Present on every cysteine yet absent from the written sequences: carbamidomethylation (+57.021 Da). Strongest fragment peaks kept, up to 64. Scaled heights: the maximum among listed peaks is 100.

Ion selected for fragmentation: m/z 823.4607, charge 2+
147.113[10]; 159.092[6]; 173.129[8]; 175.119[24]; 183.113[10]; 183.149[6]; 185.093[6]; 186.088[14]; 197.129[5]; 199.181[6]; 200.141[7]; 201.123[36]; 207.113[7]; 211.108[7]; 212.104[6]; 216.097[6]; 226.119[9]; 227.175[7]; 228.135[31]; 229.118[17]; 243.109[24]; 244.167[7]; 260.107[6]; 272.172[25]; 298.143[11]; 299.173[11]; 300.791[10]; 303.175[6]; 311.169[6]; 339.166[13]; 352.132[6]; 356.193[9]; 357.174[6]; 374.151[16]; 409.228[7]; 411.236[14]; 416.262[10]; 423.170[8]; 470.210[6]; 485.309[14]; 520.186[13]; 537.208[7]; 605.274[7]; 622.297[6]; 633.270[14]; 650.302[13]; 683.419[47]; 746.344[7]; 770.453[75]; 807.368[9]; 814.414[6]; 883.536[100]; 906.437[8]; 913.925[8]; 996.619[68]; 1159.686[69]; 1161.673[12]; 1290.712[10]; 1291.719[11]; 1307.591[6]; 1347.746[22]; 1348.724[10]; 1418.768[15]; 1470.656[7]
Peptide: INAGMYILSPAVLQR
Conf.: 98%
Chemical formula: C74H124N20O20S; Calculated mass: 1644.9021 Da; Precursor mass error: +2.9 ppm; Intensity explained: 71%; Protein: Mannose-1-phosphate guanylyltransferase catalytic subunit beta (Gmppb, A6I329); Location: 171-185
Labelled peaks:
175.12,y1
303.18,y2
416.26,y3
683.42,y6
770.45,y7
883.54,y8
996.62,y9
1159.69,y10
1290.71,y11
1347.75,y12
228.14,b2
299.17,b3
356.19,b4
650.30,b6
211.11,b2-NH3
339.17,b4-NH3
470.21,b5-NH3
633.27,b6-NH3
200.14,a2
622.30,a6
173.13,internal LS-CO
183.11,internal LS-H2O
185.09,internal SP
186.09,internal NA
199.18,internal IL-CO
201.12,internal LS
227.18,internal IL
243.11,internal NAG
260.11,internal AGM
352.13,internal GMY
374.15,internal NAGM
423.17,internal AGMY
1291.72,y11 M+1

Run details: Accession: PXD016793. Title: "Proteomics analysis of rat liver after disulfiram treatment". The origin of the sample is Rattus norvegicus. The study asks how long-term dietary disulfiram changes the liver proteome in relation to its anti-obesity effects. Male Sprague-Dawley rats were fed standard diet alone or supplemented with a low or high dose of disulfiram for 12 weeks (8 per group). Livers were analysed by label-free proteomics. Digestion enzyme: trypsin. Fragmentation: HCD; instrument: Q Exactive.